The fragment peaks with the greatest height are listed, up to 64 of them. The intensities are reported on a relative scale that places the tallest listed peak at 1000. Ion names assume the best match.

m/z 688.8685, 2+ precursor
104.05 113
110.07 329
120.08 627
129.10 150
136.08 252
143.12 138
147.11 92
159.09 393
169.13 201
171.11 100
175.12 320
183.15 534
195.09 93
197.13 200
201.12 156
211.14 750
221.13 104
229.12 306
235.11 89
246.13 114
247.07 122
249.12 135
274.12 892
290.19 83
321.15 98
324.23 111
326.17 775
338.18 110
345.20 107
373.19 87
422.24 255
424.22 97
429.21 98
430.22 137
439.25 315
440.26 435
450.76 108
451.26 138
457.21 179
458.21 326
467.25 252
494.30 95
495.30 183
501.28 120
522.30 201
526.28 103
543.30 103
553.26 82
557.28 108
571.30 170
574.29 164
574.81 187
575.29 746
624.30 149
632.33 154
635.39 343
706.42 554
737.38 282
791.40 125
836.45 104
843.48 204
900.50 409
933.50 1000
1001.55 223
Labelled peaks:
175.12: y1+
338.18: y2+
451.26: y3+
522.30: y4+
635.39: y5+
706.42: y6+
843.48: y7+
422.24: y7++
900.50: y8+
450.76: y8++
1001.55: y9+
501.28: y9++
574.81: y10++
632.33: y11++
229.12: b2+
321.15: y2-NH3+
201.12: a2+
110.07: immonium H
120.08: immonium F
136.08: immonium Y
Candidate: IDFTGHALALYR
Confidence: confident, 99%
Mods: none; Matched intensity: 32%; Residues whose order the peaks leave open: none

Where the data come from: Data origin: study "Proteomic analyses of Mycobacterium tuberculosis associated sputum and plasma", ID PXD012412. The study's record names Mycobacterium tuberculosis and Homo sapiens. Recorded for this sample: extract: FASP tryptic digest. Peptides were produced with trypsin as the protease. Note that the data were acquired on Q Exactive with HCD fragmentation.